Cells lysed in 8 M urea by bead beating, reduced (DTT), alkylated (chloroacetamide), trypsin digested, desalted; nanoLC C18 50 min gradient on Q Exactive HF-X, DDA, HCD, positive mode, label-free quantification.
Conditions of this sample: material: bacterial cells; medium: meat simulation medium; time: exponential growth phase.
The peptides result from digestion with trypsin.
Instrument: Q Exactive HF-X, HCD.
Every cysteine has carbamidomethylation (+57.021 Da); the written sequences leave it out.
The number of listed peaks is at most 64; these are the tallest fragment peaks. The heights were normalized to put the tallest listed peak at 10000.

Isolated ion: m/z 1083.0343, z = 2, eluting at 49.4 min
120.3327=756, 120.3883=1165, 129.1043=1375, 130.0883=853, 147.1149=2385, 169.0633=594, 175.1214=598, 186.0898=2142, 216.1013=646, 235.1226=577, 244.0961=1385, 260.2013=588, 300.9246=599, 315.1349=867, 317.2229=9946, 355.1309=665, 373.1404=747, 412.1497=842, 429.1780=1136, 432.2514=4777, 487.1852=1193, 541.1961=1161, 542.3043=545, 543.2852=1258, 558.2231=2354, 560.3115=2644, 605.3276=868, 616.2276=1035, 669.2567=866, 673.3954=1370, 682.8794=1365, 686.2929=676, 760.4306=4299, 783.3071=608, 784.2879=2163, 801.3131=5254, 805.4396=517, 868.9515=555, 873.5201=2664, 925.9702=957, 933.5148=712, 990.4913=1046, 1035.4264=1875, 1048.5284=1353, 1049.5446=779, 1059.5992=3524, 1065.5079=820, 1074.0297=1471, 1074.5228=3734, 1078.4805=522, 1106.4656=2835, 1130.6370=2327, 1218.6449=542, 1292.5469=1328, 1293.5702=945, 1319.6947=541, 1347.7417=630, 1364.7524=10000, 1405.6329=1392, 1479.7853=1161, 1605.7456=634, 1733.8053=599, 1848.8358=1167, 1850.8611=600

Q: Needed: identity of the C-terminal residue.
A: Lysine, written K.

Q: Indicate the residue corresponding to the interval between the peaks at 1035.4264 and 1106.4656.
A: The gap comes to 71.0392. The residue that fits is alanine (A), residue mass 71.0371.

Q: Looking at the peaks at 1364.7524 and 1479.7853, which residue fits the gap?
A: Difference 115.0329, in line with aspartate (D) (residue mass 115.0269).

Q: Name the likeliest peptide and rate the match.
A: GQENEQDPHAWLSIQN(deam)GIK
Probability: 0.99

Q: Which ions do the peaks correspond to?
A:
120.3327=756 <unknown>, 120.3883=1165 <unknown>, 129.1043=1375 <y1-H2O>, 130.0883=853 <y1-NH3>, 147.1149=2385 <y1>, 169.0633=594 <b2-NH3>, 175.1214=598 <unknown>, 186.0898=2142 <b2>, 216.1013=646 <int. EN-CO>, 235.1226=577 <int. PH>, 244.0961=1385 <int. EN>, 260.2013=588 <y2>, 300.9246=599 <unknown>, 315.1349=867 <b3>, 317.2229=9946 <y3>, 355.1309=665 <int. ENE-H2O>, 373.1404=747 <int. ENE>, 412.1497=842 <b4-NH3>, 429.1780=1136 <b4>, 432.2514=4777 <y4>, 487.1852=1193 <int. NEQD>, 541.1961=1161 <b5-NH3>, 542.3043=545 <unknown>, 543.2852=1258 <y5-NH3>, 558.2231=2354 <b5>, 560.3115=2644 <y5>, 605.3276=868 <int. PHAWL>, 616.2276=1035 <unknown>, 669.2567=866 <b6-NH3>, 673.3954=1370 <y6>, 682.8794=1365 <y12 2+>, 686.2929=676 <unknown>, 760.4306=4299 <y7>, 783.3071=608 <b7-H2O>, 784.2879=2163 <b7-NH3>, 801.3131=5254 <b7>, 805.4396=517 <unknown>, 868.9515=555 <y15 2+>, 873.5201=2664 <y8>, 925.9702=957 <y16 2+>, 933.5148=712 <unknown>, 990.4913=1046 <y17 2+>, 1035.4264=1875 <b9>, 1048.5284=1353 <unknown>, 1049.5446=779 <unknown>, 1059.5992=3524 <y9>, 1065.5079=820 <unknown>, 1074.0297=1471 <precursor-H2O 2+>, 1074.5228=3734 <precursor-NH3 2+>, 1078.4805=522 <unknown>, 1106.4656=2835 <b10>, 1130.6370=2327 <y10>, 1218.6449=542 <unknown>, 1292.5469=1328 <b11>, 1293.5702=945 <unknown>, 1319.6947=541 <unknown>, 1347.7417=630 <unknown>, 1364.7524=10000 <y12>, 1405.6329=1392 <b12>, 1479.7853=1161 <y13>, 1605.7456=634 <b14>, 1733.8053=599 <b15>, 1848.8358=1167 <b16>, 1850.8611=600 <unknown>